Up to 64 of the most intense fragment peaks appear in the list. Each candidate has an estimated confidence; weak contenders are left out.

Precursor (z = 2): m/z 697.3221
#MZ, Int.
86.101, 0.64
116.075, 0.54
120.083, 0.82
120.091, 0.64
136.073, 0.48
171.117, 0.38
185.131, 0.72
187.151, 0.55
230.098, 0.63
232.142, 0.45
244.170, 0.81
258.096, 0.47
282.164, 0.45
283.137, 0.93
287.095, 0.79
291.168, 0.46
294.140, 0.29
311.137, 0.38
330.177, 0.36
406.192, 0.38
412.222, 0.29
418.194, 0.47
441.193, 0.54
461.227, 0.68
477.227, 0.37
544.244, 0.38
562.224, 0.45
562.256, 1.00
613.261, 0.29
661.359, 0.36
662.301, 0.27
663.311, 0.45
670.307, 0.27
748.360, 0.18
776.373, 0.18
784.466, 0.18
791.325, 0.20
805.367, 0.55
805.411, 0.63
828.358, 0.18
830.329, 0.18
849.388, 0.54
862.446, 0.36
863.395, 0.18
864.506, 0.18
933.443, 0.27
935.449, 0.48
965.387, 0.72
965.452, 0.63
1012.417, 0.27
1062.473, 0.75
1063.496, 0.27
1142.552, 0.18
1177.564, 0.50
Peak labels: 120.083 Imm-F; 185.131 b_2; 244.170 y_2; 461.227 y_4; 544.244 y_5-H2O; 562.256 y_5; 661.359 y_6; 748.360 y_7; 805.367 y_8; 933.443 b_9; 965.387 y_9; 1062.473 y_10
Matches:
1) ALFPC[Carbamidomethyl]GSVTGC[Carbamidomethyl]PK 0.99
PTMs: carbamidomethylation on C5 and carbamidomethylation on C11; Calculated mass: 1392.6530 Da; Share of listed intensity explained: 29%; Cleavages seen: 9 of 12; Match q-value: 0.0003; Measured neutral mass: 1392.630 Da; Order not fixed by the main ion series: A1-L2, G10-C11, P12-K13
Probable co-eluting peptide: FYAYGISDADGSK/2 at m/z 697.31, with 291.168 y_3; 311.137 b_2; 406.192 y_4; 477.227 y_5; 849.388 y_9

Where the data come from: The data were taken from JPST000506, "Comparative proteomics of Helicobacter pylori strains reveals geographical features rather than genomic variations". Recorded for this sample: organism: Helicobacter pylori. Proteolytic enzyme: trypsin.